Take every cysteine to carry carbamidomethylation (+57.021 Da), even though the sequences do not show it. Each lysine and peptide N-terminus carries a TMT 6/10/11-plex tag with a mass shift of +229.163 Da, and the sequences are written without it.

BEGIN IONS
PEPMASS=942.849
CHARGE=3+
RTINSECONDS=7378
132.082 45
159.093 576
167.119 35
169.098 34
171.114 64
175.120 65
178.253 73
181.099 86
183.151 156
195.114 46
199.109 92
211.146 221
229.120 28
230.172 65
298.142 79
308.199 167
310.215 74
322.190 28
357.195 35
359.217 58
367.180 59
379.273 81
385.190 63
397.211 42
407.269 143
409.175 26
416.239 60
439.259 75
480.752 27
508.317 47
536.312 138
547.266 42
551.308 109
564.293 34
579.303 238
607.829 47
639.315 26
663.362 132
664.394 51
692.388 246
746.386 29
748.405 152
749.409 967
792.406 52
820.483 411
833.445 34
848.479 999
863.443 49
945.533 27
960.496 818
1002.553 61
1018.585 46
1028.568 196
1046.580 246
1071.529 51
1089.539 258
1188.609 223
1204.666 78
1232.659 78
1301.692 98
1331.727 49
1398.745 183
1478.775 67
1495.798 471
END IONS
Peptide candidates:
  EGYLGVPTWVPPLVEPAEVNQFR [99%]
Elemental formula: C130[13C]4H201N30[15N]O36
Share of listed intensity explained: 95%
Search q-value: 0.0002
Order not shown by the fragments: N20-Q21
Peaks accounted for: immonium W (159.093) | int PP-CO (167.119) | int PA (169.098) | int LG (171.114) | y1 (175.120) | int PT-H2O (181.099) | int PL-CO (183.151) | int PP (195.114) | int PT (199.109) | int PL (211.146) | int VE (229.120) | intact tag (230.172) | int EPA (298.142) | int PPL (308.199) | int PLV (310.215) | y2 (322.190) | b1 (359.217) | int PTW-H2O (367.180) | int PTW (385.190) | int VEPA (397.211) | int VPPL (407.269) | b2 (416.239) | int PLVE (439.259) | y8++ (480.752) | int PPLVE (536.312) | y4-NH3 (547.266) | a3 (551.308) | y4 (564.293) | b3 (579.303) | int PAEVNQ (639.315) | y5 (663.362) | a4 (664.394) | b4 (692.388) | y13++ (748.405) | b5 (749.409) | y6 (792.406) | a6 (820.483) | b6 (848.479) | y7 (863.443) | b7 (945.533) | y8 (960.496) | a8 (1018.585) | b8-H2O (1028.568) | b8 (1046.580) | y9-H2O (1071.529) | y9 (1089.539) | y10 (1188.609) | a9 (1204.666) | b9 (1232.659) | y11 (1301.692) | b10 (1331.727) | y12 (1398.745) | y13-NH3 (1478.775) | y13 (1495.798)

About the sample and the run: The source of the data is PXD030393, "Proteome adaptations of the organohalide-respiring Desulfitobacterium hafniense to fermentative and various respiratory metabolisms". Sample from Desulfitobacterium hafniense DCB-2. Sample conditions: strain: DCB-2; material: cells; extract: OFF-Gel peptide fraction; fraction: 01. Enzyme used for proteolysis: trypsin. Acquisition details: instrument Orbitrap Fusion Lumos, fragmentation HCD.